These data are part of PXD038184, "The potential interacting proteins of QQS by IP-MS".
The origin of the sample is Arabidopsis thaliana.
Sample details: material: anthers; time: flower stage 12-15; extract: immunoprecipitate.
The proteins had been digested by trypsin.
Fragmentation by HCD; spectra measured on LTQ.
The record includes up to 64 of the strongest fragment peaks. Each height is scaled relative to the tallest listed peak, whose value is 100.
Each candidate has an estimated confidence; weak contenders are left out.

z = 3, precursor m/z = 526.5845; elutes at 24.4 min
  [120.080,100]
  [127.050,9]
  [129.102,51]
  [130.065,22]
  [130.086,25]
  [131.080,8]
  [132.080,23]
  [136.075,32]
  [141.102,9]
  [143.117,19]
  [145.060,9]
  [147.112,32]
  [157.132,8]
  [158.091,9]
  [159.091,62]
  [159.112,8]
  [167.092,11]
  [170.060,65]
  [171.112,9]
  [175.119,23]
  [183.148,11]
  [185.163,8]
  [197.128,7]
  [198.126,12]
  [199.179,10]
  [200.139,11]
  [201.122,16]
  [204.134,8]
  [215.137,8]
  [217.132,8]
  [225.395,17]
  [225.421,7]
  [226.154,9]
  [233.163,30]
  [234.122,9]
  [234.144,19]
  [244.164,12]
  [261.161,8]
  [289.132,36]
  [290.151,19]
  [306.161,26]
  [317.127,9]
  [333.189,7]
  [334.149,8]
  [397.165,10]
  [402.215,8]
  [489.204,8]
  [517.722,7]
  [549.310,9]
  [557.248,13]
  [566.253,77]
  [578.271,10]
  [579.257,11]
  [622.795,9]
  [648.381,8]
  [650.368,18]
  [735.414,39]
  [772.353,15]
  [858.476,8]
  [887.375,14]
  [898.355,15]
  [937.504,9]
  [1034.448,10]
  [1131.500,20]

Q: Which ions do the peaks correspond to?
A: y1 +K at 147.112, y2 +S at 234.144, y5 +SQE at 578.271, y6 +H[Carbamidomethyl] at 772.353, y7 +D at 887.375, y8 +F at 1034.448, y8^2 at 517.722, y9 +P at 1131.500, y9^2 at 566.253, y10^2 +L at 622.795, b2 +WF at 334.149, y1-H2O at 129.102, y1-NH3 at 130.086, y9-H2O^2 at 557.248, a2 at 306.161, F immonium at 120.080, W immonium at 159.091

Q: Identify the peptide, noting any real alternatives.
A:
1. WFLPFDH[Carbamidomethyl]SQESK [85%]

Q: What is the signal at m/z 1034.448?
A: The peak at m/z 1034.448 comes from y8, that is, the last 8 residues (FDHSQESK), charge 1+.